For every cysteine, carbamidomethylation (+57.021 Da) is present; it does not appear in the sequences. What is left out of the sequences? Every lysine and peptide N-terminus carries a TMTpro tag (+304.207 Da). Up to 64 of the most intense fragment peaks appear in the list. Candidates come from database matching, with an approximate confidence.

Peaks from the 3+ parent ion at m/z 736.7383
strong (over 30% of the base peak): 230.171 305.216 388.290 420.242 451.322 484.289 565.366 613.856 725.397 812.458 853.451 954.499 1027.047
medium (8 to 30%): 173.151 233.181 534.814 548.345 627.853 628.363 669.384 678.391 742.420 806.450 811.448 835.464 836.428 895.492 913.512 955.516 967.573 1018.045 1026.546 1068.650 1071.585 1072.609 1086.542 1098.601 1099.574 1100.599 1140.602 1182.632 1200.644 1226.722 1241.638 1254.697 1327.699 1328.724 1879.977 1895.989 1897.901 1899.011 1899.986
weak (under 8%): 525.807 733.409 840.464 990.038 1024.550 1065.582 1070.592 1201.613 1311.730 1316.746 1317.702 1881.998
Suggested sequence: DKDTWTQCNK (99%)
PTMs: only the fixed ones; Chemical formula: C77[13C]21H157N19[15N]6O29S; Mass error: +4.7 ppm; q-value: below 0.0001; From protein: Disintegrin and metalloproteinase domain-containing protein 22 (Adam22, Q9R1V6); Location: 584-593; Organism: Mus musculus; Order not fixed by the main ion series: K2-D3
Fragment assignments: 451.322: y1, 565.366: y2, 725.397: y3, 853.451: y4, 954.499: y5, 1241.638: y7, 420.242: b1, 967.573: b3, 484.289: b3++, 534.814: b4++, 1254.697: b5, 627.853: b5++, 548.345: y2-NH3, 836.428: y4-NH3, 525.807: b4-H2O++, 733.409: b7-H2O++, 835.464: KDTW internal, 305.216: whole tag

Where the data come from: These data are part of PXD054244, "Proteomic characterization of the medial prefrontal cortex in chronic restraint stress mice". The sample was sourced from Mus musculus. Sample conditions: material: medial prefrontal cortex. The digesting enzyme was trypsin. The peptides were measured on Orbitrap Fusion Lumos.